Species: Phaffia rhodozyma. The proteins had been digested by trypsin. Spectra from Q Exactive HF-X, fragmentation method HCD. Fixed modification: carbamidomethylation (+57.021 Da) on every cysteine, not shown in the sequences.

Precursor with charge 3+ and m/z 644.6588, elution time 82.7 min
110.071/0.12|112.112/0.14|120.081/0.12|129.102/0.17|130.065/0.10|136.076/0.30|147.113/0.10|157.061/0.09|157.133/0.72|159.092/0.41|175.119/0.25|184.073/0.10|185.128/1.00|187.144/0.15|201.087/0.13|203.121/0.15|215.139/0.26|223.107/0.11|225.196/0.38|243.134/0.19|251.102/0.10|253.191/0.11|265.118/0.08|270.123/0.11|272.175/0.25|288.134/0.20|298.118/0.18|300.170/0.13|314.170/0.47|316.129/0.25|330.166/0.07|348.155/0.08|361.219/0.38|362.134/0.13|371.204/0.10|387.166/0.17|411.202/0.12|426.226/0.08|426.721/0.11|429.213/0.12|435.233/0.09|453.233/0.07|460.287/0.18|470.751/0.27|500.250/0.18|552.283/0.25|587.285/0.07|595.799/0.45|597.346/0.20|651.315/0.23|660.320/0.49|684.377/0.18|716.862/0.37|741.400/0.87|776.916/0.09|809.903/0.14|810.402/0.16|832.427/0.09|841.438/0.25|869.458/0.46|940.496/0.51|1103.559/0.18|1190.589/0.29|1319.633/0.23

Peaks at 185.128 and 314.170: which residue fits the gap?
The gap is 129.042, which matches glutamate (E), residue mass 129.043.

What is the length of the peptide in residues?
It has 17 residues.

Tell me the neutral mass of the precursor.
The expression (m/z − 1.00728) × 3 evaluates to 1930.955 Da.

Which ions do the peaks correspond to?
ion	m/z
y1 +R	175.119
y3 +SV	361.219
y4 +V	460.287
y5 +H	597.346
y6 +S	684.377
y7 +G	741.400
y7²⁺	371.204
y8 +Q	869.458
y8²⁺	435.233
y9 +A	940.496
y9²⁺	470.751
y10 +Y	1103.559
y10²⁺	552.283
y11 +S	1190.589
y11²⁺	595.799
y12 +E	1319.633
y12²⁺	660.320
y13²⁺ +L	716.862
y14²⁺ +W	809.903
b2 +LA	185.128
b3 +E	314.170
b4 +W	500.250
y8-H2O²⁺	426.226
y8-NH3²⁺	426.721
y11-NH3²⁺	587.285
y12-H2O²⁺	651.315
a2	157.133
AE internal	201.087
LE-CO internal	215.139
SY-CO internal	223.107
LE internal	243.134
SY internal	251.102
WL-CO internal	272.175
EW-CO internal	288.134
EW-H2O internal	298.118
WL internal	300.170
EW internal	316.129
LES internal	330.166
AEW internal	387.166
EWL-H2O internal	411.202
EWL internal	429.213
immonium H	110.071
immonium Y	136.076
immonium W	159.092
y14²⁺ iso1	810.402

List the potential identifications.
LAEWLESYAQGSHVSVR
Match probability: 99%

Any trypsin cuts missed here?
No, none.